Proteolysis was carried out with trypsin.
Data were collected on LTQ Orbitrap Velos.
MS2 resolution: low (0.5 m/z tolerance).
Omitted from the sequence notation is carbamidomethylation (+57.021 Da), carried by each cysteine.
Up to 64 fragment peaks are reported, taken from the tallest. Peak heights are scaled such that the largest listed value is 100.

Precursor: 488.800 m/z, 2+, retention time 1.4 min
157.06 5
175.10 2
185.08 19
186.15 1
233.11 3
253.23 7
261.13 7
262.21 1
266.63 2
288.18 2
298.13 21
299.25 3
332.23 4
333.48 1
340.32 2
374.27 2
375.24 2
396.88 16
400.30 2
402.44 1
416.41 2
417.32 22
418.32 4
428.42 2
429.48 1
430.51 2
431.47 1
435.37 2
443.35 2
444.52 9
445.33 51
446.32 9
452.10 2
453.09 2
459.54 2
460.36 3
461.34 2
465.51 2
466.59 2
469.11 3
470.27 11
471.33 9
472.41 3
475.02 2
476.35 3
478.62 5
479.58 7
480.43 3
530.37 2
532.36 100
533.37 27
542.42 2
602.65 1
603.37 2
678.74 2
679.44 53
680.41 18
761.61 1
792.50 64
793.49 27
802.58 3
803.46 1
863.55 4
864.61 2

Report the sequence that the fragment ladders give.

The precursor is at m/z 488.800, its charge is 2+, and its neutral mass is 975.585 Da.

y ladder, read from the C-terminal end, beginning with water plus a proton (19.018):
y1 175.10: +156.08 = R
y3 435.37: +260.27 = maybe E + M, or F + L/I, or L/I + M(+15.99), or P + Y; order not shown
y4 532.36: +96.99 = P
y5 679.44: +147.08 = F
y6 792.50: +113.06 = L/I
y7 863.55: +71.05 = A
Delta mass, final y ion to intact peptide (MH+): 113.04 = L/I

With a proton (1.007) as the starting point, the b ladder from the N-terminus reads:
b2 185.08: +184.07 = maybe A + L/I, or P + S; order not shown
b3 298.13: +113.05 = L/I
b4 445.33: +147.20 = F
b5 542.42: +97.09 = P
b7 802.58: +260.16 = maybe E + M, or F + L/I, or L/I + M(+15.99), or P + Y; order not shown
Subtracting water and the last b ion from MH+: 156.00 = R

These singly charged ions give only part of the sequence: LALFP(260.16 Da)R. L stands for leucine or isoleucine, which have the same mass.

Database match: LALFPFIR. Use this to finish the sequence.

The gap of 260.16 is FI, calculated 260.152.
Calculated mass 975.591 Da; observed 975.585 Da.

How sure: 0.99
Matched peaks: y4 = 532.36, y6 = 792.50, y5 = 679.44, b4 = 445.33, y6 iso1 = 793.49, y4 iso1 = 533.37, y3-H2O or a4 = 417.32, b3 = 298.13, b2 = 185.08, y5 iso1 = 680.41, y6++ = 396.88, b4 iso1 = 446.32, y7 = 863.55, b7 = 802.58, y1 = 175.10, y3 = 435.37, b5 = 542.42, y7 iso1 = 864.61, y5++ = 340.32, b7 iso1 = 803.46